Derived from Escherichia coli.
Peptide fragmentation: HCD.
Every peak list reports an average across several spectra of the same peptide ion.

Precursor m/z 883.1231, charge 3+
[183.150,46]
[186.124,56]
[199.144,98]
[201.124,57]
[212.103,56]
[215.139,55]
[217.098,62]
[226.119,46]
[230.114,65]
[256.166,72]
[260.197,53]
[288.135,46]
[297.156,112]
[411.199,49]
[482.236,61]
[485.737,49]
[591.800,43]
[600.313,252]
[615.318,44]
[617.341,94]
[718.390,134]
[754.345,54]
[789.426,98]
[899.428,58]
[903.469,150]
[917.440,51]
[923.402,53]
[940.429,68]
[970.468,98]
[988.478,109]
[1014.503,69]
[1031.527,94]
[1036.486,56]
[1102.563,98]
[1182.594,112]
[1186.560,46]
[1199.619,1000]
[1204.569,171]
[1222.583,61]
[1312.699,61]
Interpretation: VVGLDMGTGSAFSLLPAQNATGNWIK
Confidence in the match: near certain
Molecular formula: C118H187N31O36S | Bond coverage: 15 of 25 | Species: Escherichia coli
Peaks accounted for:
* 1199.62 = y11
* 600.31 = y11++
* 1204.57 = b13-H2O
* 903.47 = y8
* 718.39 = y6
* 297.16 = int PAQ
* 1182.59 = y11-NH3
* 988.48 = b11
* 1102.56 = y10
* 970.47 = b11-H2O
* 199.14 = b2
* 789.43 = y7
* 1031.53 = y9
* 617.34 = y5
* 256.17 = b3
* 1014.50 = y9-NH3
* 230.11 = int ATG
* 1222.58 = b13
* 1312.70 = y12
* 482.24 = int PAQNA
* 899.43 = b10-H2O
* 201.12 = int SL
* 212.10 = int ATG-H2O
* 260.20 = y2
* 917.44 = b10
* 411.20 = int PAQN
* 615.32 = b6
* 591.80 = y11-NH3++